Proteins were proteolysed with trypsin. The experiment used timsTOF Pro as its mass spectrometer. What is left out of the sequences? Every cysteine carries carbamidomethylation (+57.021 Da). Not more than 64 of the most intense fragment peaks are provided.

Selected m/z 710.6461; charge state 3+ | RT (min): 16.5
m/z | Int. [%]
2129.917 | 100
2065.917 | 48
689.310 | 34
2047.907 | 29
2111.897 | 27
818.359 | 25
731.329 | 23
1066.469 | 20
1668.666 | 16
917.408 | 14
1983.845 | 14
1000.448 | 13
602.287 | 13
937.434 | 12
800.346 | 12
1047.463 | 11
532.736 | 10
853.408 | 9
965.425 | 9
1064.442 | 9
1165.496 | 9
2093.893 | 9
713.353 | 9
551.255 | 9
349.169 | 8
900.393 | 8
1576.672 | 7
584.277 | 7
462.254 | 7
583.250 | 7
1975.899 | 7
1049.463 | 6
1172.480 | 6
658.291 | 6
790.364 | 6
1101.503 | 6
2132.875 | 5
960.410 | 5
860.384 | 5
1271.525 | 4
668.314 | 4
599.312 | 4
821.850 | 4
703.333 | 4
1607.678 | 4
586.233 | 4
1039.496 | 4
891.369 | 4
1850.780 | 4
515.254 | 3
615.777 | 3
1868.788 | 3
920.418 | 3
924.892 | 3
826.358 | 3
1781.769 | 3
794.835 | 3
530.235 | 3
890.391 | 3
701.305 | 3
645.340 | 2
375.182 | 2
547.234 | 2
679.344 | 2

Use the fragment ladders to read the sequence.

Precursor m/z 710.6461 at 3+ works out to 2128.916 Da neutral mass.

y series read C-terminus first; origin at water plus a proton (19.018):
y? 349.169: +330.151 = an unread stretch
y? 462.254: +113.085 = L/I
y? 599.312: +137.058 = H
y? 713.353: +114.041 = N
y? 860.384: +147.031 = M(+15.99)
y? 917.408: +57.024 = G
y? 1064.442: +147.034 = M(+15.99)
y? 1165.496: +101.054 = T
Between the last y ion and the whole peptide (MH+): 964.43 = an unread stretch

We read the b series from the N-terminus, starting from a proton (1.007):
b? 515.254: +514.247 = an unread stretch
b? 602.287: +87.033 = S
b? 731.329: +129.042 = E
b? 818.359: +87.030 = S
b? 965.425: +147.066 = F
b? 1066.469: +101.044 = T
b? 1668.666: +602.197 = an unread stretch
b? 1781.769: +113.103 = L/I
b? 1868.788: +87.019 = S
From the final b ion to the full peptide (MH+, water subtracted): 243.13 = tentatively D + K, or R + S, order unknown

Together the steps give <514.247>SESFTM[Oxidation]GM[Oxidation]NHLS<243.13>, with each open stretch written as its mass. Each L may be isoleucine.

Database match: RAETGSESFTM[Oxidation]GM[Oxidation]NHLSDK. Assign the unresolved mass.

RAETG accounts for the 514.247 gap (calc. 514.250).
DK accounts for the 243.13 gap (calc. 243.122).
Its calculated mass is 2128.915 Da, and the precursor gives 2128.916.

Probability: 99%
Labelled peaks:
m/z 349.169: y3
m/z 462.254: y4
m/z 515.254: b5
m/z 583.250: y10^2
m/z 584.277: b6-H2O
m/z 599.312: y5
m/z 602.287: b6
m/z 689.310: p-CH4SO^3
m/z 703.333: a7
m/z 713.353: y6
m/z 731.329: b7
m/z 790.364: a8
m/z 800.346: b8-H2O
m/z 818.359: b8
m/z 853.408: y8-CH4SO
m/z 860.384: y7
m/z 891.369: b16^2
m/z 900.393: y8-NH3
m/z 917.408: y8
m/z 937.434: a9
m/z 965.425: b9
m/z 1000.448: y9-CH4SO
m/z 1064.442: y9
m/z 1066.469: b10
m/z 1165.496: y10
m/z 1668.666: b15
m/z 1781.769: b16
m/z 1850.780: b17-H2O
m/z 1868.788: b17
m/z 2129.917: p